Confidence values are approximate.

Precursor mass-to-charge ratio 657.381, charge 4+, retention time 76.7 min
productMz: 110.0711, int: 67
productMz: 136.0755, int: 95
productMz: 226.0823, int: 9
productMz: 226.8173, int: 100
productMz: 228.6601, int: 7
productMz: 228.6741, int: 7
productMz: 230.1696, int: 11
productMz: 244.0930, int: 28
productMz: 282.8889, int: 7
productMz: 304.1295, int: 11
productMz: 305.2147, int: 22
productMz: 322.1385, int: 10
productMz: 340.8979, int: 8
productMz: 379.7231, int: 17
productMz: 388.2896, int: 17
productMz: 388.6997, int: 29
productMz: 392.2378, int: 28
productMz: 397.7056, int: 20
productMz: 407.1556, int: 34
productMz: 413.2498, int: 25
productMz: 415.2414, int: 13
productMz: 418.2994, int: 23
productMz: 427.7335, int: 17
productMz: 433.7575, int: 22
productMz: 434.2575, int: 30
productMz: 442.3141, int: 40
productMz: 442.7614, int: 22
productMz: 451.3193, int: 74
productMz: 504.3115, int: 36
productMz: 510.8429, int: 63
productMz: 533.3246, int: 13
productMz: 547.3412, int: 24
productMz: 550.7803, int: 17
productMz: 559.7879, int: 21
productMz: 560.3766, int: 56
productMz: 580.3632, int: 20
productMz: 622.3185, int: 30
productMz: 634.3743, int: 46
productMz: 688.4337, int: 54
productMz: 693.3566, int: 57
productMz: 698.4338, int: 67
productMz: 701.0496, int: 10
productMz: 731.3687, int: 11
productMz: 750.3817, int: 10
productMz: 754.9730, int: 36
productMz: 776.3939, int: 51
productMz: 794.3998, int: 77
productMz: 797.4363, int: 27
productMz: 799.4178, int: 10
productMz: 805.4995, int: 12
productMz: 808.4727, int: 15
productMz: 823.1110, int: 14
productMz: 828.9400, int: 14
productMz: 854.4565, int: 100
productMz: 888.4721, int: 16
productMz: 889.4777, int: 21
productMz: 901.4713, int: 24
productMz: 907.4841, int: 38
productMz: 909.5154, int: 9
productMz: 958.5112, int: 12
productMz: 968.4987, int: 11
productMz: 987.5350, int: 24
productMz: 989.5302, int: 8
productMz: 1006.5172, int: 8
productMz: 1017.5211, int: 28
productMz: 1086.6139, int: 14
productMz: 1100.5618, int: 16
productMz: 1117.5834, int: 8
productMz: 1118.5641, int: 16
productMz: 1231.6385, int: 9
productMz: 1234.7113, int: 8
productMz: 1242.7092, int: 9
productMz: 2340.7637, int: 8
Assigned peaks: y1 +K[TMTpro] (451.3193), y2^2 +K[TMTpro] (442.3141), y3^2 +H (510.8429), y3^3 (340.8979), y4^2 +V (560.3766), y6^2 +FE (698.4338), y7^2 +L (754.9730), y8^2 +T (805.4995), b1 +[TMTpro]-I (418.2994), b2 +E (547.3412), b3 +S (634.3743), b4 +Y (797.4363), b5 +G (854.4565), b6 +Y (1017.5211), b7 +T (1118.5641), b7-H2O (1100.5618), a6 (989.5302), int. GYT-H2O (304.1295), int. GYT (322.1385), immonium H (110.0711), immonium Y (136.0755), whole tag (305.2147)
Rank 1: [TMTpro]-IESYGYTLFEVHK[TMTpro]K[TMTpro]
Estimated confidence: 99%
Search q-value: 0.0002
Organism: Bdellovibrio bacteriovorus
Measured neutral mass: 2625.495 Da
Order not fixed by the main ion series: F9-E10

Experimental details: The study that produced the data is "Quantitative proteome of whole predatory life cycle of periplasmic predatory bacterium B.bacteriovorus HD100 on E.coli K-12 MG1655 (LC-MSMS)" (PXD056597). The sample was taken from Bdellovibrio bacteriovorus HD100. Conditions of this sample: strain: HD100 and K-12 MG1655; material: cell pellet; genotype: wild type; medium: Ca/HEPES buffer. Digestion enzyme: trypsin. These spectra were measured on Orbitrap Fusion Lumos.